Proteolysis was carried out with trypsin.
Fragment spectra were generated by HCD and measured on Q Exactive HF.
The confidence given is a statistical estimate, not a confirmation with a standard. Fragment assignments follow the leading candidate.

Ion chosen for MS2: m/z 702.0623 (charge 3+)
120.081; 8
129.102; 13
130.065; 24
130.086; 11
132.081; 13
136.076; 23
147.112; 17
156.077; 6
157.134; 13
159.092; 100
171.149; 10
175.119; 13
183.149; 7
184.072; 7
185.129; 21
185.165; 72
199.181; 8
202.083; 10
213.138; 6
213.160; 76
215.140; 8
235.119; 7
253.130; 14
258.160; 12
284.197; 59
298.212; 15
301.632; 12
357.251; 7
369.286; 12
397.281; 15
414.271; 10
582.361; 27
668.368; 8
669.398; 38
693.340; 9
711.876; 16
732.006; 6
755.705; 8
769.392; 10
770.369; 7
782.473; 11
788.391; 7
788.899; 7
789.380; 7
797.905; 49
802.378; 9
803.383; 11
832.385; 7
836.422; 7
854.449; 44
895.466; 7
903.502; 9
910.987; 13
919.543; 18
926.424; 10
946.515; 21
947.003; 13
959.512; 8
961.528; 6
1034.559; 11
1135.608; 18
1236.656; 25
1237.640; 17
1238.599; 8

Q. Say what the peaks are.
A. y1 at 147.112 | y3 at 357.251 | y4 at 414.271 | y6 at 582.361 | y7 at 669.398 | y8 at 782.473 | y9 at 919.543 | y10 at 1034.559 | y11 at 1135.608 | y12 at 1236.656 | y13++ at 668.368 | y14++ at 711.876 | y15++ at 769.392 | y16++ at 797.905 | y17++ at 854.449 | y18++ at 910.987 | y19++ at 946.515 | b2 at 213.160 | b3 at 284.197 | b4 at 397.281 | y1-H2O at 129.102 | y1-NH3 at 130.086 | y16-H2O++ at 788.899 | a2 at 185.165 | a4 at 369.286 | internal LA-CO at 157.134 | internal LA at 185.129 | internal LAL at 298.212

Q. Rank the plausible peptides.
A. VLALLGDSVTTDHISPAGPIK
Estimated probability: 99%